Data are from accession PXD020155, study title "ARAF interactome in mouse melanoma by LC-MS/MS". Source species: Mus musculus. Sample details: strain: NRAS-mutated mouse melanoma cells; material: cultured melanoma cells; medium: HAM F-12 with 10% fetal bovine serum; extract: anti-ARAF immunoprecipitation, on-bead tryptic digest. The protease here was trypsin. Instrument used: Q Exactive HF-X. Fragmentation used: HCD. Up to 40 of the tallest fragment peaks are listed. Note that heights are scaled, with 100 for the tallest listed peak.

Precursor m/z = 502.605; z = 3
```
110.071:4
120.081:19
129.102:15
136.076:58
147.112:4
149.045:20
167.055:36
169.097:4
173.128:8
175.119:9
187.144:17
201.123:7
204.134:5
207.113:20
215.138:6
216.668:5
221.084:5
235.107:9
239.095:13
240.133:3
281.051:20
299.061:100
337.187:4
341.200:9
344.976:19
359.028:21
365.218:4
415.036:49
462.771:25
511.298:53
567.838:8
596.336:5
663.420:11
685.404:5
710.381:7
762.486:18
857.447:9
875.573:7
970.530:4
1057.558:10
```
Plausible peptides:
- YATLSLFNTYKGK (secure)
Elemental formula: C71H108N16O20; Monoisotopic mass: 1504.7926 Da; Explained intensity: 25%; Backbone bonds with an ion: 8 of 12; Source protein: Protein PRRC2C (Prrc2c, Q3TLH4); Location: 17-29; Protein's organism: Mus musculus; Precursor neutral mass: 1504.793 Da; Stretches of unproven order: Y1-A2, T3-L4, T9-K11
Marked peaks: 120.081 Imm-F; 129.102 y1-H2O; 136.076 Imm-Y; 147.112 y1; 204.134 y2; 207.113 a2; 235.107 b2; 596.336 y5; 710.381 y6; 857.447 y7; 970.530 y8; 1057.558 y9
Apparently also in the isolation window: LGKVPPAVIIPPAAPLSGRR/4 at m/z 503.06, with 175.119 y1; 663.420 b7; 685.404 y6; 762.486 b8; 875.573 b9